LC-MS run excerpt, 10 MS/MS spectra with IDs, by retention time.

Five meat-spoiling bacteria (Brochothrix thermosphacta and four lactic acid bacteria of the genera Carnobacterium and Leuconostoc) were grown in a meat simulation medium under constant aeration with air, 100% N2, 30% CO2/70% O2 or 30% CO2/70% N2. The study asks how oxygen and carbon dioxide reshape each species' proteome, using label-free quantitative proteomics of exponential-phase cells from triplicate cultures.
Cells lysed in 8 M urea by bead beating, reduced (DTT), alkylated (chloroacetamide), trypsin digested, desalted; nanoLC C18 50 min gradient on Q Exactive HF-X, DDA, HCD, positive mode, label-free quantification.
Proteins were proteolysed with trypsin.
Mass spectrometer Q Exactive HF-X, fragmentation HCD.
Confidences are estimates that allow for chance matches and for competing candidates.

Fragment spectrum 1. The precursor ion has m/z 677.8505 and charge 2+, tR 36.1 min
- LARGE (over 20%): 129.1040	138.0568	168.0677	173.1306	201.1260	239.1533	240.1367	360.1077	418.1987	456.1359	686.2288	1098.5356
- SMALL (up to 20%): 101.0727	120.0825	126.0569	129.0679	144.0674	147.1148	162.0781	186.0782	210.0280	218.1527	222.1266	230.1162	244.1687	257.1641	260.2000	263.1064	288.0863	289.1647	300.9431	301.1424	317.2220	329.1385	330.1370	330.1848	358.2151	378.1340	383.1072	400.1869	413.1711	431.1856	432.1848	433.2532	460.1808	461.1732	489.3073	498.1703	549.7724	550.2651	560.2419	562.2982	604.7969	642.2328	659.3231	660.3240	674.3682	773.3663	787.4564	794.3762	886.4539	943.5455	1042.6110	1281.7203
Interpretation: KQPDLNWDNPK (prob. 99%)
Molecular formula: C60H91N17O19
Calculated mass: 1353.6677 Da
Precursor error: +13.8 ppm
Bonds covered: 7 of 10
Peak annotations: 147.1148: y1, 244.1687: y2, 358.2151: y3, 659.3231: y5, 773.3663: y6, 886.4539: y7, 1098.5356: y9, 549.7724: y9^2, 257.1641: b2, 604.7969: b10^2, 129.1040: y1-H2O, 239.1533: b2-H2O, 240.1367: b2-NH3, 101.0727: imm Q

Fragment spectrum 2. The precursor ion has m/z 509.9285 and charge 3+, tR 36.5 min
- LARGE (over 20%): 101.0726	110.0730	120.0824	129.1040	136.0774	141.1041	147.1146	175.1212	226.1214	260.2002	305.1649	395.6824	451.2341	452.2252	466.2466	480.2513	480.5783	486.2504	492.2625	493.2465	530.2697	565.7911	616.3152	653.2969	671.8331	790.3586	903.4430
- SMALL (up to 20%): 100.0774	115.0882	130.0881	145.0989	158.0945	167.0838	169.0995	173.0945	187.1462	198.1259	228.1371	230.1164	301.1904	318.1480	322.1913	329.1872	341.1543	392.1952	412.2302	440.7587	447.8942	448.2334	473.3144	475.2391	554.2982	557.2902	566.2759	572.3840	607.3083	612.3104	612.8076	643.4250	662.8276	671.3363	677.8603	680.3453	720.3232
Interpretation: APQTAGVIHSDFER (prob. 99%)
Molecular formula: C66H102N20O22
Calculated mass: 1526.7478 Da
Precursor error: +10.4 ppm
Bonds covered: 11 of 13
Peak annotations: 175.1212: y1, 451.2341: y3, 226.1214: y3^2, 653.2969: y5, 790.3586: y6, 395.6824: y6^2, 903.4430: y7, 452.2252: y7^2, 530.2697: y9^2, 565.7911: y10^2, 616.3152: y11^2, 680.3453: y12^2, 486.2504: y13^3, 169.0995: b2, 612.8076: b12^2, 158.0945: y1-NH3, 318.1480: y5-H2O^2, 493.2465: y8-NH3^2, 607.3083: y11-H2O^2, 671.3363: y12-H2O^2, 671.8331: y12-NH3^2, 141.1041: a2, 145.0989: int(TA-CO), 173.0945: int(TA), 228.1371: int(AGV), 230.1164: int(QT), 329.1872: int(TAGV), 554.2982: int(PQTAGV), 101.0726: imm Q, 110.0730: imm H, 120.0824: imm F

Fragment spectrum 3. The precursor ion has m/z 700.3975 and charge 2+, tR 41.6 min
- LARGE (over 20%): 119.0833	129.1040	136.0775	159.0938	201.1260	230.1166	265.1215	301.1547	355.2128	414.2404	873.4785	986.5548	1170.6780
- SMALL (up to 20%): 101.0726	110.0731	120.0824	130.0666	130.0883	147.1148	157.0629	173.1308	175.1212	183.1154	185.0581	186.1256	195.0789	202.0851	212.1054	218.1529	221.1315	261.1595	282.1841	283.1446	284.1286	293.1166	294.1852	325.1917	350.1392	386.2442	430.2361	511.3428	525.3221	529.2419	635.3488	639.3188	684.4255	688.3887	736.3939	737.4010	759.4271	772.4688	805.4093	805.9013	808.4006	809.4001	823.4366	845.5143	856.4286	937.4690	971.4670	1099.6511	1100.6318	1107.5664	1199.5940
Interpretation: TQAILNAYGLHAK (prob. 99%)
Molecular formula: C63H102N18O18
Calculated mass: 1398.7619 Da
Precursor error: +13.2 ppm
Bonds covered: 9 of 12
Peak annotations: 147.1148: y1, 218.1529: y2, 355.2128: y3, 525.3221: y5, 688.3887: y6, 759.4271: y7, 986.5548: y9, 1170.6780: y11, 230.1166: b2, 301.1547: b3, 414.2404: b4, 129.1040: y1-H2O, 130.0883: y1-NH3, 201.1260: y2-NH3, 212.1054: b2-H2O, 283.1446: b3-H2O, 284.1286: b3-NH3, 386.2442: a4, 101.0726: imm Q, 110.0731: imm H, 136.0775: imm Y

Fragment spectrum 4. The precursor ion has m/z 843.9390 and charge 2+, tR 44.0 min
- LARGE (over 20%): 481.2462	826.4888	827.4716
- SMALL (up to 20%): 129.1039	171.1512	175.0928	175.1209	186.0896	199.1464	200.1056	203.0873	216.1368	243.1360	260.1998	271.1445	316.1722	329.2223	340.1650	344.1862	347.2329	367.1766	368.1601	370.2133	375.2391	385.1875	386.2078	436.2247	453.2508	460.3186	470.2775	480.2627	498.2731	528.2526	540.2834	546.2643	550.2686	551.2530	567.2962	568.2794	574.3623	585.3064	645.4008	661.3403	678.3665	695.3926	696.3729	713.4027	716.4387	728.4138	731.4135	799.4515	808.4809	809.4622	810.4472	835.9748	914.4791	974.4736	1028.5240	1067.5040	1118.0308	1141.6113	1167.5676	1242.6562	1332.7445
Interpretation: AMLETINDAPQQSIR (prob. 90%)
Molecular formula: C70H119N21O25S
Calculated mass: 1685.8407 Da
Precursor error: +13.5 ppm
Bonds covered: 10 of 14
Organism: Leuconostoc gelidum
Peak annotations: 175.1209: y1, 375.2391: y3, 728.4138: y6, 799.4515: y7, 914.4791: y8, 1028.5240: y9, 1141.6113: y10, 1242.6562: y11, 203.0873: b2, 316.1722: b3, 546.2643: b5, 528.2526: b5-H2O, 175.0928: a2

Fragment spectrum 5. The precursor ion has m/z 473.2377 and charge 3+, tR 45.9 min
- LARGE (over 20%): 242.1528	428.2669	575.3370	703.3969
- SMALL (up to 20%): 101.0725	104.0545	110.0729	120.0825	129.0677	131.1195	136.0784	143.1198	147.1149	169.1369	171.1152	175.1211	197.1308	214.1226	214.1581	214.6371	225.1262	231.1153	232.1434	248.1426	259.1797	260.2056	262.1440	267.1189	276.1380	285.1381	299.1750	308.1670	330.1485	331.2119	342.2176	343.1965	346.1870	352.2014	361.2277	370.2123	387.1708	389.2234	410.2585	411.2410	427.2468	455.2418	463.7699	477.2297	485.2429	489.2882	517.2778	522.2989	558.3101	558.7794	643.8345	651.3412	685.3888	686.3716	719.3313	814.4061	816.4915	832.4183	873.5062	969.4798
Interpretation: MGIFHLNQMGNR (prob. 90%)
Molecular formula: C60H96N20O16S2
Calculated mass: 1416.6755 Da
Precursor error: +11.1 ppm
Bonds covered: 8 of 11
Organism: Leuconostoc gelidum
Peak annotations: 175.1211: y1, 346.1870: y3, 477.2297: y4, 719.3313: y6, 832.4183: y7, 969.4798: y8, 485.2429: y8^2, 558.7794: y9^2, 643.8345: y11^2, 101.0725: imm Q, 104.0545: imm M, 110.0729: imm H, 120.0825: imm F

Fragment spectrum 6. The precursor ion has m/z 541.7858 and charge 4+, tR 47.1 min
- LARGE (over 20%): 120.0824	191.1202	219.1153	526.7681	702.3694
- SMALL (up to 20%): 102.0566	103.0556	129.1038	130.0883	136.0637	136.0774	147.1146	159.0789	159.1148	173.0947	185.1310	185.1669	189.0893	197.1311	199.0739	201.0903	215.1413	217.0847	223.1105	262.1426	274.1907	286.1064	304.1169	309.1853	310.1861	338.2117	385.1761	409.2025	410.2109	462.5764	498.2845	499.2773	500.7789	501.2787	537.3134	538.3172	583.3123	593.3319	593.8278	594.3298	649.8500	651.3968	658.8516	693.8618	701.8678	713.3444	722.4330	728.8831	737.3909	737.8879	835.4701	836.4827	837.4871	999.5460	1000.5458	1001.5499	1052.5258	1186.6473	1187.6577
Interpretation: EILAAEGSEVLPEIHEHYK (prob. 90%)
Molecular formula: C97H150N24O32
Calculated mass: 2163.0848 Da
Precursor error: +13.5 ppm
Bonds covered: 4 of 18
Peak annotations: 147.1146: y1, 713.3444: y5, 1052.5258: y8, 526.7681: y8^2, 583.3123: y9^2, 129.1038: y1-H2O, 130.0883: y1-NH3, 338.2117: b3-H2O, 102.0566: a1, 215.1413: a2, 136.0774: imm Y

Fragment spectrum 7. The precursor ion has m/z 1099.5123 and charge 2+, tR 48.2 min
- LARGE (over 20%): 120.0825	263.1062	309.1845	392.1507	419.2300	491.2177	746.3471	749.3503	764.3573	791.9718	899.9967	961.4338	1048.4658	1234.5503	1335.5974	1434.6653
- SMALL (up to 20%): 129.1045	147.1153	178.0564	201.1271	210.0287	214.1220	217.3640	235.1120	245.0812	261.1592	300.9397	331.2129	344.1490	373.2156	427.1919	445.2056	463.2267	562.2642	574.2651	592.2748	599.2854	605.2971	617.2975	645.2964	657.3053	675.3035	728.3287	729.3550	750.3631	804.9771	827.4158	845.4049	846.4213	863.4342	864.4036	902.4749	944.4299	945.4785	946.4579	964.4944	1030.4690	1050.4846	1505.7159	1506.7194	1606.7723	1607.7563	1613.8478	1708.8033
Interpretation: FDEVTTAVTWSPDGSGESANK (prob. 99%)
Molecular formula: C94H140N24O37
Calculated mass: 2196.9811 Da
Precursor error: +13.2 ppm
Bonds covered: 15 of 20
Peak annotations: 147.1153: y1, 261.1592: y2, 419.2300: y4, 605.2971: y6, 749.3503: y8, 961.4338: y10, 1048.4658: y11, 1234.5503: y12, 1335.5974: y13, 1434.6653: y14, 1505.7159: y15, 263.1062: b2, 392.1507: b3, 491.2177: b4, 592.2748: b5, 764.3573: b7, 863.4342: b8, 129.1045: y1-H2O, 675.3035: b6-H2O, 746.3471: b7-H2O, 946.4579: b9-H2O, 235.1120: a2, 463.2267: a4, 201.1271: int(VT), 245.0812: int(DE), 344.1490: int(DEV), 373.2156: int(VTTA), 120.0825: imm F, 1506.7194: y15 iso1

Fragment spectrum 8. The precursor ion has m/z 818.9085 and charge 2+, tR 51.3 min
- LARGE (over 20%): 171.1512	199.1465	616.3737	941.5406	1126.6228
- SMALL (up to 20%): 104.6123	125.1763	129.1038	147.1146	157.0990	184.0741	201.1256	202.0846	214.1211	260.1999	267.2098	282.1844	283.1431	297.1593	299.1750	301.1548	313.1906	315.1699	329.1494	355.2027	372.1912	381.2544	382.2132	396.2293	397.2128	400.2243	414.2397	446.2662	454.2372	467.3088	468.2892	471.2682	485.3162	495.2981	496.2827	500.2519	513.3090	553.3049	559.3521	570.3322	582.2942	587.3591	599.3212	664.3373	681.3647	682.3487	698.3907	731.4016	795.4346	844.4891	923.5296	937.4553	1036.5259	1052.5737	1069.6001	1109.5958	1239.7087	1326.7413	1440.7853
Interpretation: GVESDIVPATGMAFDK (prob. 90%)
Molecular formula: C71H113N17O25S
Calculated mass: 1635.7814 Da
Precursor error: +12.8 ppm
Bonds covered: 4 of 15
Organism: Leuconostoc gelidum
Peak annotations: 147.1146: y1, 937.4553: y9, 1036.5259: y10, 157.0990: b2, 682.3487: b7-H2O, 129.1038: a2

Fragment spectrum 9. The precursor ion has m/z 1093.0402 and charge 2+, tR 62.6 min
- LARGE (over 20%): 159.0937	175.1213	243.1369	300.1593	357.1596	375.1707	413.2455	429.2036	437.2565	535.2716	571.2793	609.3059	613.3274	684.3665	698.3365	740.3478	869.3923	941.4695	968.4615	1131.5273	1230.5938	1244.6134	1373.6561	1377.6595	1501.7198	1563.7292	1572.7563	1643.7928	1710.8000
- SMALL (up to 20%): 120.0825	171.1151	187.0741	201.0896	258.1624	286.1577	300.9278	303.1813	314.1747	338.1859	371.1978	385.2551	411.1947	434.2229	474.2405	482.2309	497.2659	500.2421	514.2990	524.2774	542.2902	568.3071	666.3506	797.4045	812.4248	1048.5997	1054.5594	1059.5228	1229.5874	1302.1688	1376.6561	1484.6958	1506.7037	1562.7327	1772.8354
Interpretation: LGELEAAQELYVEMGDVYR (prob. 99%)
Molecular formula: C96H149N23O33S
Calculated mass: 2184.0409 Da
Precursor error: +11.4 ppm
Bonds covered: 16 of 18
Peak annotations: 175.1213: y1, 338.1859: y2, 437.2565: y3, 609.3059: y5, 740.3478: y6, 869.3923: y7, 968.4615: y8, 1131.5273: y9, 1244.6134: y10, 1373.6561: y11, 1501.7198: y12, 1572.7563: y13, 1643.7928: y14, 1772.8354: y15, 171.1151: b2, 300.1593: b3, 413.2455: b4, 542.2902: b5, 613.3274: b6, 684.3665: b7, 812.4248: b8, 941.4695: b9, 1054.5594: b10, 1484.6958: y12-NH3, 524.2774: b5-H2O, 666.3506: b7-H2O, 187.0741: int(GE), 201.0896: int(EA), 243.1369: int(EL), 314.1747: int(LEA), 371.1978: int(QEL), 429.2036: int(GELE)
Likely also present: TSWVFGEFGNNFVYTMQR (2+, m/z 1092.02): 303.1813: y2, 375.1707: b3, 434.2229: y3, 474.2405: b4, 535.2716: y4, 698.3365: y5, 797.4045: y6, 1229.5874: y10, 1376.6561: y11, 1562.7327: y13

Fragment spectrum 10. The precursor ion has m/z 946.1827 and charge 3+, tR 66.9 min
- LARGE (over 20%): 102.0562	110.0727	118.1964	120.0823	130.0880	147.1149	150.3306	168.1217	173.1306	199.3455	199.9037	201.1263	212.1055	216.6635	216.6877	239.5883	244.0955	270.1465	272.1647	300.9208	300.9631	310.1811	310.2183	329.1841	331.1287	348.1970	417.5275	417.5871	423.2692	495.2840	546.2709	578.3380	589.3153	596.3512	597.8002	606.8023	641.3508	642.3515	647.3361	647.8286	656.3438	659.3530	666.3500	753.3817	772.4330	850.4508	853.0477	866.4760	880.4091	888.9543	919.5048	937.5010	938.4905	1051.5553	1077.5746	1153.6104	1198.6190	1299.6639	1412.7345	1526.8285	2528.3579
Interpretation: TVAPNLSQGDQTVLLTFNALSDQLYK (prob. 90%)
Molecular formula: C126H202N32O42
Calculated mass: 2835.4654 Da
Precursor error: +21.4 ppm
Bonds covered: 15 of 25
Organism: Leuconostoc gelidum
Peak annotations: 147.1149: y1, 310.1811: y2, 423.2692: y3, 666.3500: y5, 753.3817: y6, 866.4760: y7, 937.5010: y8, 1051.5553: y9, 1198.6190: y10, 1299.6639: y11, 1412.7345: y12, 1077.5746: y19^2, 201.1263: b2, 272.1647: b3, 596.3512: b6, 130.0880: y1-NH3, 919.5048: y8-H2O, 578.3380: b6-H2O, 850.4508: b9-H2O, 173.1306: a2, 329.1841: int(LSQ), 331.1287: int(SDQ), 120.0823: imm F